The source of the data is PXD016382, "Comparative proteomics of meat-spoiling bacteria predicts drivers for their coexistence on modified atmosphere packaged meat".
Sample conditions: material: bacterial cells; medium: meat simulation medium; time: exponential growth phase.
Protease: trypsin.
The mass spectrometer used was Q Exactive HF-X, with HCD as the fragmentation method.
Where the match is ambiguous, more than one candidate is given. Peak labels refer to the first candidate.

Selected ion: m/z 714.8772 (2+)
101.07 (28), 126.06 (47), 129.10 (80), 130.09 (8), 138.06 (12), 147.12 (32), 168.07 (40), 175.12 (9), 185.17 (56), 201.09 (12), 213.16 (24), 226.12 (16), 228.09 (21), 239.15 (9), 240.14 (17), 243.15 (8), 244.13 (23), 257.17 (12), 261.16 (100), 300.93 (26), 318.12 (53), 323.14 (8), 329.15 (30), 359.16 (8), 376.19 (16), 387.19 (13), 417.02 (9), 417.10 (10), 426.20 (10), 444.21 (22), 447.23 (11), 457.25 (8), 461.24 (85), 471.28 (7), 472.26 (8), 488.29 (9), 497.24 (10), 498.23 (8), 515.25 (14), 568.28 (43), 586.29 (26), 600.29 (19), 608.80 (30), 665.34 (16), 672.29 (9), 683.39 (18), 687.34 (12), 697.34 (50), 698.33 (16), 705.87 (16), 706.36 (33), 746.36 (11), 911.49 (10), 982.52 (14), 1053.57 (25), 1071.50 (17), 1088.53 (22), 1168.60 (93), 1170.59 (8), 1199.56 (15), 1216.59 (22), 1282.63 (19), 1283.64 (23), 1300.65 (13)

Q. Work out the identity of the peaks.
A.
101.07: imm. Q
129.10: y1-18
130.09: y1-17
147.12: y1
185.17: a2
213.16: b2
243.15: y2-18
244.13: y2-17
261.16: y2
359.16: y3-17
376.19: y3
447.23: y4
600.29: y11-17(2+)
608.80: y11(2+)
665.34: y12(2+)
683.39: b6
705.87: prec-18(2+)
706.36: prec-17(2+)
746.36: y7
911.49: b8
982.52: b9
1053.57: b10
1071.50: y10-17
1088.53: y10
1168.60: b11
1199.56: y11-17
1216.59: y11
1282.63: b12
1283.64: b12 isotope

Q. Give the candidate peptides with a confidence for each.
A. VLQGERPMAADNK
Confidence in the match: 0.99

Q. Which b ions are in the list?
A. b2, b6, b8, b9, b10, b11 and b12.

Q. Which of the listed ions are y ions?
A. y1, y2, y3, y4, y7, y10, y11 and y12.

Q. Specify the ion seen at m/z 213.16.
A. You are looking at b2 at m/z 213.16, which corresponds to the first 2 residues (VL), charge 1+.